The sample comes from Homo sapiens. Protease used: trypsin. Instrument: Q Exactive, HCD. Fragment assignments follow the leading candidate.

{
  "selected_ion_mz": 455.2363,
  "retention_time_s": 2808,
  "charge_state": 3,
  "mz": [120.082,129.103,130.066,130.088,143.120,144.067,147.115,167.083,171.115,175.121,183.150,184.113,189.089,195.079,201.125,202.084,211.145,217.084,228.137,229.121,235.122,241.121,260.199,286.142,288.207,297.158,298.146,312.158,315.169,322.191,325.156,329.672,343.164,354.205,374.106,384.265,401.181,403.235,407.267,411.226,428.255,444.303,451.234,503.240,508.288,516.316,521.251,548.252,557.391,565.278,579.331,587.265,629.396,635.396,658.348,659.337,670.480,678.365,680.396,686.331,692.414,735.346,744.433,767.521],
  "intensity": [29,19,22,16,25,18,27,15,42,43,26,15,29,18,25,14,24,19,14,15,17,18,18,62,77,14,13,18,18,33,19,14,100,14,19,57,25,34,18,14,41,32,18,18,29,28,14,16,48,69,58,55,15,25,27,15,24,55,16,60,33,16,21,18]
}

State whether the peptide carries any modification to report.
No modification to report.

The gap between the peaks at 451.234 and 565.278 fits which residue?
The difference is 114.044, which corresponds to asparagine (N), residue mass 114.043.

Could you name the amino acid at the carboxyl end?
Arginine (R)

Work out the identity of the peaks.
* 120.082 = Imm-F
* 175.121 = y1
* 322.191 = y2
* 401.181 = b3
* 451.234 = y3
* 548.252 = y4-NH3
* 565.278 = y4
* 587.265 = b4
* 678.365 = y5
* 686.331 = b5

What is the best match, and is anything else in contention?
ERDWVLNEFR 99%